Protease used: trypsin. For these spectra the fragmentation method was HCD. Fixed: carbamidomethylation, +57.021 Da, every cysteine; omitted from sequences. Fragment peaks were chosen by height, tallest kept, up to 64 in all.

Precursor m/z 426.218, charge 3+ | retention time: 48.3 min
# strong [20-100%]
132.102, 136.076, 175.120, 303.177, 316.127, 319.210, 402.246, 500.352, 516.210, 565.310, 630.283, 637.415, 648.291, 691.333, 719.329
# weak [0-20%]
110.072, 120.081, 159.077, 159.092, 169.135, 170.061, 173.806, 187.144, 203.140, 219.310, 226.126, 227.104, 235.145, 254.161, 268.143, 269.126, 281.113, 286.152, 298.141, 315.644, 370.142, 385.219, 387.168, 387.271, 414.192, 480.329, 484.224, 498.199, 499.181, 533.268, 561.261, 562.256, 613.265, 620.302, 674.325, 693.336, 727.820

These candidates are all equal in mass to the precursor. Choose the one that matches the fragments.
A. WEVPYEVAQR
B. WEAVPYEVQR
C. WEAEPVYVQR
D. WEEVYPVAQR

Pick C, WEAEPVYVQR.

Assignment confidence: almost certain
Ions assigned: 136.076 = imm. Y; 159.092 = imm. W; 175.120 = y1; 286.152 = y2-17; 298.141 = int(AEP); 303.177 = y2; 316.127 = b2; 385.219 = y3-17; 387.168 = b3; 402.246 = y3; 498.199 = b4-18; 516.210 = b4; 565.310 = y4; 613.265 = b5